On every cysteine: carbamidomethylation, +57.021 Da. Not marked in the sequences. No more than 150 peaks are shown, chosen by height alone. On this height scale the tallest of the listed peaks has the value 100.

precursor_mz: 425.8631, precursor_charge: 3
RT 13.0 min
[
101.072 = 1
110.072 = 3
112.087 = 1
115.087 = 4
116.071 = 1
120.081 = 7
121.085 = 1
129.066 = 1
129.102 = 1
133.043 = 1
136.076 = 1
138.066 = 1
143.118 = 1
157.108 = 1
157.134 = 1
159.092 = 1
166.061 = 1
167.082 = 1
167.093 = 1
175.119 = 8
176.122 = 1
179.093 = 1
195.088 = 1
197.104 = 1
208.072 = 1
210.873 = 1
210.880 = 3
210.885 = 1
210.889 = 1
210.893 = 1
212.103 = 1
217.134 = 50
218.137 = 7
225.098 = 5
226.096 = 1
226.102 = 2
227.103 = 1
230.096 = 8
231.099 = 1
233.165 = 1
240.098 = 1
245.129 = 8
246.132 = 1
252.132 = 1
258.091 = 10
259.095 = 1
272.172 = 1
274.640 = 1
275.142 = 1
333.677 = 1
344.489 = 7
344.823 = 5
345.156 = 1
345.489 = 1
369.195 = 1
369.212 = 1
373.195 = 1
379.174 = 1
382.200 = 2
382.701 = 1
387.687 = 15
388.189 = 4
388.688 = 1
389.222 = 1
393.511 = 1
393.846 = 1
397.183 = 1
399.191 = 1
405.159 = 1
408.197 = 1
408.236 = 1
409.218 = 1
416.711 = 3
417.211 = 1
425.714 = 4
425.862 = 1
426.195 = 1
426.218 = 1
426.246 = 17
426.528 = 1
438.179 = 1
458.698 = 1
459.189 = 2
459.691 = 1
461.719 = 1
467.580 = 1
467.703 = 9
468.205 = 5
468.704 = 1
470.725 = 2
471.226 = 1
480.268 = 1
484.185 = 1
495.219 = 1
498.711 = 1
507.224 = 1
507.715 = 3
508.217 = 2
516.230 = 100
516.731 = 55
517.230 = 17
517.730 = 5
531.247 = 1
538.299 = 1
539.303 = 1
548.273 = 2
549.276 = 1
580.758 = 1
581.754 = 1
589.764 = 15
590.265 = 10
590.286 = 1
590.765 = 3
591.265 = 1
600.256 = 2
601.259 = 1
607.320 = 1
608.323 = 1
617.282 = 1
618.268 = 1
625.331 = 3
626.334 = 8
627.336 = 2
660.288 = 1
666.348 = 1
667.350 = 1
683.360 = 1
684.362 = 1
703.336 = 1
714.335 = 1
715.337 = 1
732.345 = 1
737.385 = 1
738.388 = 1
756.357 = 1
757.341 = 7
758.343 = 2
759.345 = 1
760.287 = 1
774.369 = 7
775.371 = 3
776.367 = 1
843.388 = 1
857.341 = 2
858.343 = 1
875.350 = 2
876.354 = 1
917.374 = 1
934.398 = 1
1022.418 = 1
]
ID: PFPCPECGRR
Probability correct: 99%
Mods: only the fixed ones
Elemental formula: C53H82N18O15S2
From protein: Zinc finger protein 668 (ZNF668, Q96K58)
Residues: 111-120
Species: Homo sapiens
Neutral mass: 1274.567 Da
Order taken from the database: P5-E6, C7-R9
Assigned peaks: 175.119: y1 +R; 548.273: y4 +CGR; 274.640: y4++; 774.369: y6 +PE; 387.687: y6++; 934.398: y7 +C; 467.703: y7++; 516.230: y8++ +P; 344.489: y8+++; 589.764: y9++ +F; 393.511: y9+++; 245.129: b2 +PF; 157.108: y1-H2O; 531.247: y4-NH3; 660.288: y5-NH3; 756.357: y6-H2O; 757.341: y6-NH3; 379.174: y6-NH3++; 917.374: y7-NH3; 458.698: y7-H2O++; 459.189: y7-NH3++; 507.224: y8-H2O++; 507.715: y8-NH3++; 580.758: y9-H2O++; 217.134: a2; 425.862: prec+++; 227.103: internal PE; 230.096: internal PC-CO; 258.091: internal PC; 405.159: internal FPC; 484.185: internal PCPE; 600.256: internal PECGR; 112.087: Imm-R-NH3; 120.081: Imm-F; 133.043: Imm-C(cam); 121.085: Imm-F 13C; 176.122: y1 13C; 218.137: a2 13C; 231.099: internal PC-CO 13C; 246.132: b2 13C; 259.095: internal PC 13C; 275.142: y4++ 13C; 344.823: y8+++ 13C; 345.156: y8+++ 13C2; 345.489: y8+++ 13C3; 388.189: y6++ 13C; 388.688: y6++ 13C2; 393.846: y9+++ 13C; 426.195: prec+++ 13C; 426.528: prec+++ 13C2; 459.691: y7-NH3++ 13C; 468.205: y7++ 13C; 468.704: y7++ 13C2; 508.217: y8-NH3++ 13C; 516.731: y8++ 13C; 517.230: y8++ 13C2; 517.730: y8++ 13C3; 549.276: y4 13C; 590.265: y9++ 13C; 590.765: y9++ 13C2; 591.265: y9++ 13C3; 601.259: internal PECGR 13C; 758.343: y6-NH3 13C; 759.345: y6-NH3 13C2; 775.371: y6 13C; 776.367: y6 13C2

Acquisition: Origin (species): Homo sapiens. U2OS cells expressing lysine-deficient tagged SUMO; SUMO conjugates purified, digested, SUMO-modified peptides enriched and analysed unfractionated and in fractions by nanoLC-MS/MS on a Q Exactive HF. Sample conditions: strain: U2OS; material: cells; method: Q Exactive HF; fraction: F5. The digestion used trypsin. Fragmentation used: HCD.